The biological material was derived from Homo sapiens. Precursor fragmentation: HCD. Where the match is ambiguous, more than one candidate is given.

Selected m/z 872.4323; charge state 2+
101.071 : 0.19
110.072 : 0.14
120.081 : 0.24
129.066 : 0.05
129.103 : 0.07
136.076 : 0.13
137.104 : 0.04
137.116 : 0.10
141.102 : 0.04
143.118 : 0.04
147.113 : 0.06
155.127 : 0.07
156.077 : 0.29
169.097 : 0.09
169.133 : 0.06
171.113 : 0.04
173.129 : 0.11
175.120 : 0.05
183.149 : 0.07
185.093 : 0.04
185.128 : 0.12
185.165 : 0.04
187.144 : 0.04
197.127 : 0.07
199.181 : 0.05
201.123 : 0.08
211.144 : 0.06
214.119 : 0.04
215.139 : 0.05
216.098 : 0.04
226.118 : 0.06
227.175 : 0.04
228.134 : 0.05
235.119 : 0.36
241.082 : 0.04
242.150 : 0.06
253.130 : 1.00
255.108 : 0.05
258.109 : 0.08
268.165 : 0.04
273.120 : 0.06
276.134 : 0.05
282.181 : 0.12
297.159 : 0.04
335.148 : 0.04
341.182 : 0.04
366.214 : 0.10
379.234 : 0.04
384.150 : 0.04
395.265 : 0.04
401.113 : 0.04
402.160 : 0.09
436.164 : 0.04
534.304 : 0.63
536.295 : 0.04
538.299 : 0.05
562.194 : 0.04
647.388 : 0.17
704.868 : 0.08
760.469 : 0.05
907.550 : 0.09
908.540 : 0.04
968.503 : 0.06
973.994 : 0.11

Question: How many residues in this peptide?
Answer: Its length is 15 residues.

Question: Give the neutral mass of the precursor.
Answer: Result 1742.850 Da; calc: (m/z − 1.00728) × 2.

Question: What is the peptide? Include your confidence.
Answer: GSQEC[Carbamidomethyl]FQFILPALPH - 0.99

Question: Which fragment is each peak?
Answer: 253.130 y2, 534.304 y5, 235.119 y2-H2O, 156.077 y1, 120.081 imm F, 101.071 imm Q, 647.388 y6, 110.072 imm H, 185.128 internal AL, 282.181 internal LPA, 366.214 y3, 169.097 internal PA, 402.160 b4, 258.109 internal QE, 183.149 internal LP-CO, 273.120 b3, 211.144 internal LP, 199.181 internal IL-CO, 255.108 b3-H2O, 760.469 y7, 276.134 internal FQ, 379.234 internal PALP, 227.175 internal IL, 384.150 b4-H2O, 436.164 internal C[Carbamidomethyl]FQ, 216.098 internal SQ, 562.194 b5, 141.102 internal PA-CO, 395.265 internal ILPA